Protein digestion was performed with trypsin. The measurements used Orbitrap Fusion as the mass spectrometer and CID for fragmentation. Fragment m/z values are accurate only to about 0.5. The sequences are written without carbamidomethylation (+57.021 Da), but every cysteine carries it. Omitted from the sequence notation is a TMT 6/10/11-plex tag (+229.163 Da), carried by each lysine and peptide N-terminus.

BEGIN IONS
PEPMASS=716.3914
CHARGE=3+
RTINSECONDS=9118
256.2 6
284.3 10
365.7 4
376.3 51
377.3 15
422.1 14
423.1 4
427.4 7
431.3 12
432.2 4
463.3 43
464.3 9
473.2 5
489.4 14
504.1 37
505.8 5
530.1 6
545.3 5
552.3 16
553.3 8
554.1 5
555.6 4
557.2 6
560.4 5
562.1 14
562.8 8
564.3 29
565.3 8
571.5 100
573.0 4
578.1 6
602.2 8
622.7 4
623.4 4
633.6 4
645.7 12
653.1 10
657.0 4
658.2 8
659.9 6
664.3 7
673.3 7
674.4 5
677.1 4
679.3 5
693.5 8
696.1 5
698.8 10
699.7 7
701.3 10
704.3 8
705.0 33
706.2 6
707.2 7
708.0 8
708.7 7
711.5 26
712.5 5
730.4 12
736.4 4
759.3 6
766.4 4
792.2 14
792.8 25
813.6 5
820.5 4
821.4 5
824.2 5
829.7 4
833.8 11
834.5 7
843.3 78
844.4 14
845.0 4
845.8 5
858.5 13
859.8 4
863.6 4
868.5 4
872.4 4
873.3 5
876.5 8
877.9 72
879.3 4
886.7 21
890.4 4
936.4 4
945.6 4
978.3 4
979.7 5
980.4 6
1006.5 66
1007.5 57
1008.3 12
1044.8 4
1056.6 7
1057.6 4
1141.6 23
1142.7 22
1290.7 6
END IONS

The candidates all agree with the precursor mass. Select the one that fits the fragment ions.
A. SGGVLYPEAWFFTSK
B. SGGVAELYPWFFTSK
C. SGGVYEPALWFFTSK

Answer: B

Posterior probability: 0.99
Annotated peaks:
376.3  y1
377.3  y1 iso1
422.1  b7 2+
431.3  b3
432.2  b3 iso1
463.3  y2
464.3  y2 iso1
504.1  b8 2+
552.3  b9 2+
564.3  y3
565.3  y3 iso1
571.5  y7 2+
645.7  b10 2+
653.1  y8 2+
711.5  y4
730.4  b6
792.8  b12 2+
843.3  b13 2+
858.5  y5
886.7  b14 2+
1006.5  b8
1141.6  y7